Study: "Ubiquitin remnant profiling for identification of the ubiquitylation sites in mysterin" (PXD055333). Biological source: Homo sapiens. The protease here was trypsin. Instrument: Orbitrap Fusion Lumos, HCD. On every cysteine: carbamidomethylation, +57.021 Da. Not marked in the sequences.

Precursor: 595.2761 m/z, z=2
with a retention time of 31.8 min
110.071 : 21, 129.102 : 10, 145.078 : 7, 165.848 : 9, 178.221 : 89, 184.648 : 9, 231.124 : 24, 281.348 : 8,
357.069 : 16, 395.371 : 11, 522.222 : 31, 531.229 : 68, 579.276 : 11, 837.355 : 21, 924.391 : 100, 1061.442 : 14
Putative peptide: KHSEEMICR (0.99)
Modified residues: only the fixed ones; Error: -0.3 ppm; Cleavages seen: 4 of 8; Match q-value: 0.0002; From protein: E3 ubiquitin-protein ligase RNF213 (RNF213, Q63HN8); Residues: 2529-2537; Taxon: Homo sapiens; Measured neutral mass: 1188.538 Da
Explained peaks: {"imm. H": 110.071, "y8-18^2": 522.222, "y8^2": 531.229, "y4": 579.276, "y6": 837.355, "y7": 924.391, "y8": 1061.442}